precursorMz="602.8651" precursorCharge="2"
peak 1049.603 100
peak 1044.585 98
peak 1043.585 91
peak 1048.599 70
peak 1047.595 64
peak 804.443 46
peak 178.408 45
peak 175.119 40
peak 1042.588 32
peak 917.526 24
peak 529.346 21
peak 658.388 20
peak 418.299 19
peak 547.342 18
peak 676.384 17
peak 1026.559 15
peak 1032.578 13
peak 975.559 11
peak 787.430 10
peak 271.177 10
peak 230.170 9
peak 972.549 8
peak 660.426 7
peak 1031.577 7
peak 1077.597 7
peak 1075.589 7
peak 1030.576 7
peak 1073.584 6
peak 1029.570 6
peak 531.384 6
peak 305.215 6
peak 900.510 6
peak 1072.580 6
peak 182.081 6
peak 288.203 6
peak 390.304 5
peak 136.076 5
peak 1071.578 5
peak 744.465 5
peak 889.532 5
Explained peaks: 175.12 y1 +R, 288.20 y2 +L, 529.35 y4 +QI, 658.39 y5 +E, 787.43 y6 +E, 418.30 b1 +[+304.2071]-L, 547.34 b2 +E, 676.38 b3 +E, 804.44 b4 +Q, 917.53 b5 +I, 271.18 y2-NH3, 390.30 a1, 889.53 a5, 305.22 intact tag
Top hit: [+304.2071]-LEEQILR [98%]
Formula: C47[13C]7H94N12[15N]2O16
Monoisotopic mass: 1203.7148 Da
Error: +0.7 ppm
Explained intensity: 28%
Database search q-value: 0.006
Source protein: PAXIP1-associated glutamate-rich protein 1 (PAGR1, Q9BTK6)
Protein positions: 214-220
Species: Homo sapiens
Observed mass: 1203.716 Da
Order not fixed by the main ion series: none

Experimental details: Source organism: Homo sapiens. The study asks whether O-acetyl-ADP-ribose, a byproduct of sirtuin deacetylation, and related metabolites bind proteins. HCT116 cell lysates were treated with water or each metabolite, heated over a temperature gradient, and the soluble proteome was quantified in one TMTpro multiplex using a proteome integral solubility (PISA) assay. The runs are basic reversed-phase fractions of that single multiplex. The sample: strain: HCT116; material: cell lysate; extract: soluble fraction after 48-58 °C heat gradient; multiplexed treatments: water control, O-acetyl-ADP-ribose, ADP-ribose, nicotinamide, NAD, AMP (1 mM each). The digest was prepared with trypsin. How were the spectra acquired? On Orbitrap Fusion Lumos, using HCD.